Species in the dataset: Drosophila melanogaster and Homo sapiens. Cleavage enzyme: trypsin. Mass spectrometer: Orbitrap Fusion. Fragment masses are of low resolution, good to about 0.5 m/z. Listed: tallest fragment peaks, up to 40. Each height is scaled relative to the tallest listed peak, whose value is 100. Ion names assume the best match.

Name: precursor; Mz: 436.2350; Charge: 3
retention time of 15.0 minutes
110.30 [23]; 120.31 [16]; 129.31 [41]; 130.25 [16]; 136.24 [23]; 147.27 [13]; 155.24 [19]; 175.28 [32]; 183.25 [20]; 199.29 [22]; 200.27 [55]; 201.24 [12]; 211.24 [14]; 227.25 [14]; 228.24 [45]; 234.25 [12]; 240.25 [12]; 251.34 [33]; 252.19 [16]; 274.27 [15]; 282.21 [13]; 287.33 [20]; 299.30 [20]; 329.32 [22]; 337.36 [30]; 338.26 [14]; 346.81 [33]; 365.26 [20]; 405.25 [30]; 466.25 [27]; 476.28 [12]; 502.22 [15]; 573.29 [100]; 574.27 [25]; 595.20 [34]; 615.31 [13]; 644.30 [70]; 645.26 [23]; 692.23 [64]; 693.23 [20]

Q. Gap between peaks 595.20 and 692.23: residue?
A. With a residue mass of 97.05, proline (P) matches the gap of 97.03.

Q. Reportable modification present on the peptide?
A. No, none to report.

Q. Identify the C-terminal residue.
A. Arginine, i.e. R.

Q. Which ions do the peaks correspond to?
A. y1 (175.28) | y3 (466.25) | y4 (595.20) | y5 (692.23) | y5++ (346.81) | b4 (405.25) | b5 (502.22) | b6 (615.31) | b6-H2O++ (299.30) | b9-H2O++ (476.28) | b2 or b5++ (251.34) | H immonium (110.30) | Y immonium (136.24) | y5 M+1 (693.23)

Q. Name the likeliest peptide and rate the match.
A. LHPGPLPEQYR
Estimated probability: 99%